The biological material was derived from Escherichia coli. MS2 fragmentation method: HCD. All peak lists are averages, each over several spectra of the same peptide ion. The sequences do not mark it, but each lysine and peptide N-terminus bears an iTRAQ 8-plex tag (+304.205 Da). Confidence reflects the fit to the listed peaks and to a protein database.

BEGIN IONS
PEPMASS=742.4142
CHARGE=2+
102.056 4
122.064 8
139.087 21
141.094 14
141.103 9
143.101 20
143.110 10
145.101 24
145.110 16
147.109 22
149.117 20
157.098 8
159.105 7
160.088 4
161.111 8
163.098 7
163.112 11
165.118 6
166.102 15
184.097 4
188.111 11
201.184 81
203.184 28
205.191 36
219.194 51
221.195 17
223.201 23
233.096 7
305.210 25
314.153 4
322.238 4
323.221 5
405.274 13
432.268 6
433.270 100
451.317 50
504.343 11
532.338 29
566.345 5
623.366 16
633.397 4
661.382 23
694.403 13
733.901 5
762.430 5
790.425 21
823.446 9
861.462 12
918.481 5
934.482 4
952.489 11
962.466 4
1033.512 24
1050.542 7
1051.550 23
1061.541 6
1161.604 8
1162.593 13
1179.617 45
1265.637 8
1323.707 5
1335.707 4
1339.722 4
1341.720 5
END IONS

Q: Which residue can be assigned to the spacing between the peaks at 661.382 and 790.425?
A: Between the peaks lies a gap of 129.043, matching glutamate (E), for which the residue mass is 129.043.

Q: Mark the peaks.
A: 451.32 is y1, 566.35 is y2, 623.37 is y3, 694.40 is y4, 823.45 is y5, 952.49 is y6, 1051.55 is y7, 433.27 is b1, 532.34 is b2, 661.38 is b3, 790.43 is b4, 861.46 is b5, 918.48 is b6, 1033.51 is b7, 934.48 is y6-18, 405.27 is a1, 504.34 is a2, 762.43 is a4, 733.90 is parent-17^2, 102.06 is imm. E, 305.21 is intact tag

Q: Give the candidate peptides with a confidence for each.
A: QVEEAGDK, 99%